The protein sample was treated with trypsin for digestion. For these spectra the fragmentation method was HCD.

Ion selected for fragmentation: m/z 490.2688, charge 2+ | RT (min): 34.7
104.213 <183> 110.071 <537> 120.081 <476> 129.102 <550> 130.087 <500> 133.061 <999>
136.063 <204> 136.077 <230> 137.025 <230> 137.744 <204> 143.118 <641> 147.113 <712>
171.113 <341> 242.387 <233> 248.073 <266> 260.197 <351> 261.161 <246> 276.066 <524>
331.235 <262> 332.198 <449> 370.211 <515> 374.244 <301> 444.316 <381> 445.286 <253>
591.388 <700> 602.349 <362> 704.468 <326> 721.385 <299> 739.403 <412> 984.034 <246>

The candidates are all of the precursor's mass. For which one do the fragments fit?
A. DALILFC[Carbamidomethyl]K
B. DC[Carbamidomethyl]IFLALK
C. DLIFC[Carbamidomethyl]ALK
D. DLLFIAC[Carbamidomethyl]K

The peptide is DC[Carbamidomethyl]IFLALK (B). Matched b and y fragment ions: 1 for A, 7 for B, 3 for C and 2 for D.

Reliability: 99%
Fragment assignments: 120.081: imm(F); 129.102: y1-H2O; 130.087: y1-NH3; 147.113: y1; 248.073: a2; 260.197: y2; 276.066: b2; 331.235: y3; 332.198: FLA internal; 374.244: IFL internal; 444.316: y4; 591.388: y5; 704.468: y6